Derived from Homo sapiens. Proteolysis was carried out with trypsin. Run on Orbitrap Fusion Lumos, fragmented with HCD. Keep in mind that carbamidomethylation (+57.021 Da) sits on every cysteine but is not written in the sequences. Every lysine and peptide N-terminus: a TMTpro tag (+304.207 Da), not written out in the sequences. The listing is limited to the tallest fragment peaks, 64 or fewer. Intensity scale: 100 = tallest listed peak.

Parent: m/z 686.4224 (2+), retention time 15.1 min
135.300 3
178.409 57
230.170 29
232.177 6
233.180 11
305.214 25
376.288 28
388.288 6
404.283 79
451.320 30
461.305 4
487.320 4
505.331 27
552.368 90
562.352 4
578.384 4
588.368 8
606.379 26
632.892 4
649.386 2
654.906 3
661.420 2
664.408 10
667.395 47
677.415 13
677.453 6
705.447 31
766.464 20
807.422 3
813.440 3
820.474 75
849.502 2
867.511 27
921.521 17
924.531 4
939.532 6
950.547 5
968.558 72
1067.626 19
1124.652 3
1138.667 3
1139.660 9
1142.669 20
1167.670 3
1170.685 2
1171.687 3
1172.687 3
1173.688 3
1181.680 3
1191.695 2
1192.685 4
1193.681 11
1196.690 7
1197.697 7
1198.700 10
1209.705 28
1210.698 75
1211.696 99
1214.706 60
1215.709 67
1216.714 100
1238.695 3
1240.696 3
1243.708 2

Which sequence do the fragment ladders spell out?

For the precursor at m/z 686.4224 in charge state 2+, the neutral mass is 1370.830 Da.

Series: y; read from: C-terminus; start: water plus a proton (19.018):
y1 451.320: +432.302 = K(+304.21)
y2 552.368: +101.048 = T
y3 667.395: +115.027 = D
y4 766.464: +99.069 = V
y5 867.511: +101.047 = T
y6 968.558: +101.047 = T
Step from the final y ion to the whole peptide (MH+): 403.28 = V with the terminal +304.21

b-ion ladder, read starting at the N-terminus, from a single proton (1.007):
b1 404.283: +403.276 = V with the terminal +304.21
b2 505.331: +101.048 = T
b3 606.379: +101.048 = T
b4 705.447: +99.068 = V
b5 820.474: +115.027 = D
b6 921.521: +101.047 = T
MH+ - H2O - last b ion: 432.31 = K(+304.21)

The peptide assignment is VTTVDTK, for which the calculated mass is 1370.827 Da.

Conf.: 99%
Fragment ions: whole tag 305.214, a1 376.288, b1 404.283, y1 451.320, b2-H2O 487.320, b2 505.331, y2 552.368, a3 578.384, b3-H2O 588.368, b3 606.379, y3-H2O 649.386, y3 667.395, precursor-H2O(2+) 677.415, a4 677.453, b4 705.447, y4 766.464, b5 820.474, y5-H2O 849.502, y5 867.511, b6 921.521, y6-H2O 950.547, y6 968.558